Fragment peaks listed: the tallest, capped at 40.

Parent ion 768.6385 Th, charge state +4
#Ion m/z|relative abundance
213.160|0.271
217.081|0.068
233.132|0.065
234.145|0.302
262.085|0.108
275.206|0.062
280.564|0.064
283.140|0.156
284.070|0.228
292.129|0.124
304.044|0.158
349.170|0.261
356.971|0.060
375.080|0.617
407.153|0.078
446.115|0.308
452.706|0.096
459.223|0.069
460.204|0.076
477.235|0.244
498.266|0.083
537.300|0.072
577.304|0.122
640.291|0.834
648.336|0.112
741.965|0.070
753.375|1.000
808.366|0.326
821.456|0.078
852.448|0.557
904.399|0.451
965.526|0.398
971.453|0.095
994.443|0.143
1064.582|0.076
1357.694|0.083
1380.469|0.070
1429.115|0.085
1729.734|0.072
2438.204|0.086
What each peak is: y(2) 234.145 | y(3) 349.170 | y(4) 477.235 | y(5) 640.291 | y(6) 753.375 | y(7) 852.448 | y(8) 965.526 | y(9) 1064.582 | b(5) 577.304 | b(6) 648.336 | b(7) 808.366 | b(8) 994.443 | y(4)-H2O 459.223 | y(4)-NH3 460.204 | y(15)-NH3++ 821.456 | internal VL 213.160 | internal PGQ 283.140 | internal YQ 292.129 | internal YQD 407.153
Peptide candidates:
- LGDKYAC[+57.0215]WYQQKPGQSPVLVIYQDSK: probable
PTMs: carbamidomethylation on C7
Calculated monoisotopic mass: 3070.5222 Da
Mass error: +0.9 ppm
Intensity explained: 64%
Protein: Immunoglobulin lambda variable 3-1 (IGLV3-1, P01715)
Protein positions: 46-71
Stretches of unproven order: L1-Y5, Y9-P17, S25-K26

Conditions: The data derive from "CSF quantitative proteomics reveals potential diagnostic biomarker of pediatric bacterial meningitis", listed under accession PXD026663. This sample is of Homo sapiens origin. Conditions of this sample: material: cerebrospinal fluid. Proteins were subjected to digestion with trypsin. Instrument = Q Exactive. Fragment peaks have been charge-reduced to 1+ wherever their charge could be determined.